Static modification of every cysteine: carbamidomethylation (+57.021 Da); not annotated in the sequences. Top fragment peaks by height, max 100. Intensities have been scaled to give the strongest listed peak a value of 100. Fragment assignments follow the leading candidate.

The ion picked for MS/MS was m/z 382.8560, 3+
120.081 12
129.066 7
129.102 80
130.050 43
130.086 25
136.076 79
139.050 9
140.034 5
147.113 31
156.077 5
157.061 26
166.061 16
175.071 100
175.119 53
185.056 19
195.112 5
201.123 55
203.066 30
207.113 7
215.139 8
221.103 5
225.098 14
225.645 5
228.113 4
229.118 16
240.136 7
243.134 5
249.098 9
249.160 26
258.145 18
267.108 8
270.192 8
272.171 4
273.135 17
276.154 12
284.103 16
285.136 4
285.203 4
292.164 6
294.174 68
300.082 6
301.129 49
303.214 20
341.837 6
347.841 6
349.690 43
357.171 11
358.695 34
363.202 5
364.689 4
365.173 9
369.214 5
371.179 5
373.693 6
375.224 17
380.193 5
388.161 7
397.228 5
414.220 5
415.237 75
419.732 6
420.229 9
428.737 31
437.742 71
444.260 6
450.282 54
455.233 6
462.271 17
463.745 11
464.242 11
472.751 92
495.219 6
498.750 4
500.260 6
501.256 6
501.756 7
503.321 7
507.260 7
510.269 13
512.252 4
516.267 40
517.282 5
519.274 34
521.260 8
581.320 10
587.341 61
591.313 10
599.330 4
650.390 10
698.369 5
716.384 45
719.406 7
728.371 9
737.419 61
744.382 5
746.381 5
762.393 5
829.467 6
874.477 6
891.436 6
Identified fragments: {"y1 +R": 175.119, "y2 +K": 303.214, "y3 +F": 450.282, "y3²⁺": 225.645, "y4 +H": 587.341, "y4²⁺": 294.174, "y5 +E": 716.384, "y5²⁺": 358.695, "y6 +L": 829.467, "y6²⁺": 415.237, "y7²⁺ +D": 472.751, "y8²⁺ +S": 516.267, "b2 +DS": 203.066, "y2-H2O": 285.203, "y5-H2O": 698.369, "y5-H2O²⁺": 349.690, "y7-H2O²⁺": 463.745, "y7-NH3²⁺": 464.242, "y8-H2O²⁺": 507.260, "b2-H2O": 185.056, "b3-H2O": 300.082, "a2": 175.071, "internal DL-CO": 201.123, "internal LE-CO": 215.139, "internal DL": 229.118, "internal LE": 243.134, "internal EH-H2O": 249.098, "internal EH": 267.108, "internal HF": 285.136, "internal LEH": 380.193, "internal DLEH": 495.219, "imm F": 120.081}
Proposed peptide: DSDLEHFKR
How sure: secure, 99%
Modified residues: none | Chemical formula: C49H75N15O17 | Mass error: -0.3 ppm | Share of listed intensity explained: 48% | Protein: Apolipoprotein M (LOC127358085, A0A8P4G5L4) | Order not shown by the fragments: none

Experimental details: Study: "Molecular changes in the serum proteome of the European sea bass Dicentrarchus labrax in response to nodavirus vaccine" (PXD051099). Sample: Dicentrarchus labrax. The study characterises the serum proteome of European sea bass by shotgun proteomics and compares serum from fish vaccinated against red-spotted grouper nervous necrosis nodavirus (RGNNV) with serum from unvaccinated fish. The sample: material: blood serum. Enzyme used for proteolysis: trypsin. The experiment used Orbitrap Exploris 480 as its mass spectrometer.